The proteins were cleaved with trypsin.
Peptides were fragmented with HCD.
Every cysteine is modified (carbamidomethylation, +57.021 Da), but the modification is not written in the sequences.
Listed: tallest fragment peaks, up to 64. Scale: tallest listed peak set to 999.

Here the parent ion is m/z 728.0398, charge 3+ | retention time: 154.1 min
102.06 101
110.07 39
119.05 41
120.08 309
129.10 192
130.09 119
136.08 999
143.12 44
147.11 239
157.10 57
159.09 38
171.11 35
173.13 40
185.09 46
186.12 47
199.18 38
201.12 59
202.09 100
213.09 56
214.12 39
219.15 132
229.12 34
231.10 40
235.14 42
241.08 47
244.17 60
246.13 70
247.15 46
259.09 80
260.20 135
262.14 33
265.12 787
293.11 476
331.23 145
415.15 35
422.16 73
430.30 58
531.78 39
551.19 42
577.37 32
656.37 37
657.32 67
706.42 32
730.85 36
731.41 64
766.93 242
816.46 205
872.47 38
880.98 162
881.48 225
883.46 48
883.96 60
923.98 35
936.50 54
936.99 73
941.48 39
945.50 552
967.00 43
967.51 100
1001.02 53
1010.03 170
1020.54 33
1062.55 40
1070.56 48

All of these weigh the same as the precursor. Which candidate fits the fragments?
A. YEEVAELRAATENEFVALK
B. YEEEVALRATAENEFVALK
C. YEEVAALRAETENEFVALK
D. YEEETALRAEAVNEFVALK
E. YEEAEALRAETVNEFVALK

B = YEEEVALRATAENEFVALK. Number of matched b and y ions: 12 for A, 16 for B, 11 for C, 13 for D and 11 for E.

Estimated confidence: confident
Annotated peaks: 102.06 = imm. E; 120.08 = imm. F; 129.10 = y1-H2O; 130.09 = y1-NH3; 136.08 = imm. Y; 143.12 = internal VA-CO; 147.11 = y1; 171.11 = internal VA; 201.12 = internal EV-CO; 219.15 = internal FV-CO; 229.12 = internal EV; 231.10 = internal EE-CO; 241.08 = internal EE-H2O; 247.15 = internal FV; 259.09 = internal EE; 260.20 = y2; 265.12 = a2; 293.11 = b2; 331.23 = y3; 422.16 = b3; 430.30 = y4; 551.19 = b4; 577.37 = y5; 706.42 = y6; 731.41 = y13^2; 766.93 = y14^2; 816.46 = y15^2; 872.47 = y16-NH3^2; 880.98 = y16^2; 881.48 = y16^2 M+1; 936.50 = y17-H2O^2; 936.99 = y17-NH3^2; 945.50 = y17^2; 1001.02 = y18-H2O^2; 1010.03 = y18^2; 1020.54 = y9